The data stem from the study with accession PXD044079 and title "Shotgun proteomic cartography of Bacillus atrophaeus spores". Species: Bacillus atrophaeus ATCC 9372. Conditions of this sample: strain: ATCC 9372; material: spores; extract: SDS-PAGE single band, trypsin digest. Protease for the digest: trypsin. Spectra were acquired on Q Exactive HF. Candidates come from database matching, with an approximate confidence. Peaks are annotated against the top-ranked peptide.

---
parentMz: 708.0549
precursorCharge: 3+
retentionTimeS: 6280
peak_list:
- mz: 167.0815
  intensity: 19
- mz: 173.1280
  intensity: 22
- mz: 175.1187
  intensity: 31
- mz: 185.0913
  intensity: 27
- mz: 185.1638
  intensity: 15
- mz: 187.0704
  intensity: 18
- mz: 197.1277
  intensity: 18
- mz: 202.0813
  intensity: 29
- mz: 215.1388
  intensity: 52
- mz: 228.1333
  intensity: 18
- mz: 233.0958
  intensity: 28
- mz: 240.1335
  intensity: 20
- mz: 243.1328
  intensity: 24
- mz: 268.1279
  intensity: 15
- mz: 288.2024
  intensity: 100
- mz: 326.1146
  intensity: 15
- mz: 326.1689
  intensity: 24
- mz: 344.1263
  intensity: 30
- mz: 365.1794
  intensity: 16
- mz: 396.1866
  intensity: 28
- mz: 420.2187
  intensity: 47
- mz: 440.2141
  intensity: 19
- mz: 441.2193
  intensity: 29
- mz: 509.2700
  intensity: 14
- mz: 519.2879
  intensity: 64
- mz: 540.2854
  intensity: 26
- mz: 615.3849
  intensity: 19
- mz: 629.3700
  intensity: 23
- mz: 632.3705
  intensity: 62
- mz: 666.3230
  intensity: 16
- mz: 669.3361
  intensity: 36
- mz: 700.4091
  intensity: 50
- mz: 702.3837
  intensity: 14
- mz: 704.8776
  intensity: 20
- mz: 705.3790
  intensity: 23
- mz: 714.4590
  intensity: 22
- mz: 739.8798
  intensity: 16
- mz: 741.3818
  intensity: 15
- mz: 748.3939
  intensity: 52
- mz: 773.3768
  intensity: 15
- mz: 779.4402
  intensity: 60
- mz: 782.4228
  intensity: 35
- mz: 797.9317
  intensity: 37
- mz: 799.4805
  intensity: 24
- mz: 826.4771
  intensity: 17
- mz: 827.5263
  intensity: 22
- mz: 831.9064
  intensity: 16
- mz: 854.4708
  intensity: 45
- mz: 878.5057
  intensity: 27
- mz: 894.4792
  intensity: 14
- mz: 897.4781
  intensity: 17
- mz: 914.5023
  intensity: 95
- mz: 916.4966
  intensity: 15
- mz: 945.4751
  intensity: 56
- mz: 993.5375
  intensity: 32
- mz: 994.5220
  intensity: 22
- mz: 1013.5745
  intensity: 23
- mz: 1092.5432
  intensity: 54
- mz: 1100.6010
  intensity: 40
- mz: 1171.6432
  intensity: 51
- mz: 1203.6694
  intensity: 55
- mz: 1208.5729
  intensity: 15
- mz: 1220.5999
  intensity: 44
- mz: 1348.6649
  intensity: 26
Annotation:
175.1187	y1
326.1689	int PLD
420.2187	y4
440.2141	b4-H2O
519.2879	y5
632.3705	y6
702.3837	precursor-NH3 3+
773.3768	b7-H2O
779.4402	y7
878.5057	y8
993.5375	y9
1203.6694	y11
Plausible peptides:
- EAKEYGLKPLDVFLVSASR	0.99
Precursor mass error: -1.9 ppm
Share of listed intensity explained: 23%
Cleavages seen: 8 of 18
Protein: GTP-binding protein YqeH (BATR1942_11155, A0ABM5LZ54)
Protein's organism: Bacillus atrophaeus
Order not fixed by the main ion series: E1-K8, P9-L10, S16-S18
Probably mixed in: EMTVSNIQQFYLEVHER (3+), giving y3 441.2193, y4 540.2854, y7 945.4751, y8 1092.5432, y9 1220.5999, y10 1348.6649